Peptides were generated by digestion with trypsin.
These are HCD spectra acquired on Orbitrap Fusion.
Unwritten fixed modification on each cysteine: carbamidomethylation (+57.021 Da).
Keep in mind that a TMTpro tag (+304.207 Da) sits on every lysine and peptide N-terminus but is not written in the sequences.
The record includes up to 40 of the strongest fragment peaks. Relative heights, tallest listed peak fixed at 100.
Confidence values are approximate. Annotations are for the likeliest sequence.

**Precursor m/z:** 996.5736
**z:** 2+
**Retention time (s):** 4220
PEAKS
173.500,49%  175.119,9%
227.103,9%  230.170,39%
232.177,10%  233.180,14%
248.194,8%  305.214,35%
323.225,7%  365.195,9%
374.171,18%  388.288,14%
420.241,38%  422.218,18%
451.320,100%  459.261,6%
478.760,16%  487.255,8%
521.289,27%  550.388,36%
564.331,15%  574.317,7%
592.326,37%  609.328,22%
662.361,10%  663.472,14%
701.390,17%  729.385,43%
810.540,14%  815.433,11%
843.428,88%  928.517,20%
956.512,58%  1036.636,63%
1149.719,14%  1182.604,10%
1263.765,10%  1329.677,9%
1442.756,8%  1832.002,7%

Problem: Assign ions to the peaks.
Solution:
mz,ion
451.320,y1 +K
550.388,y2 +V
663.472,y3 +I
810.540,y4 +F
1036.636,y6 +PE
1149.719,y7 +L
1263.765,y8 +N
420.241,b1 +D
521.289,b2 +T
592.326,b3 +A
729.385,b4 +H
843.428,b5 +N
956.512,b6 +L
478.760,b6++
1182.604,b8 +PE
1329.677,b9 +F
1442.756,b10 +I
574.317,b3-H2O
564.331,a3
701.390,a4
815.433,a5
928.517,a6
227.103,internal PE
365.195,internal HNL
374.171,internal PEF
487.255,internal LPEF
305.214,cleaved tag

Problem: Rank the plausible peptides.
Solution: DTAHNLPEFIVK 99%

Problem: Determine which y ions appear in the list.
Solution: y1, y2, y3, y4, y6, y7 and y8.

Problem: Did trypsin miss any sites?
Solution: No missed sites.

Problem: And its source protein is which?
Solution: Plexin-B2 (Plxnb2, A6K7K6), residues 1168 to 1179.

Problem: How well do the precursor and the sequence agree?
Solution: m/z calculated: 996.5741. Resulting error: -0.5 ppm.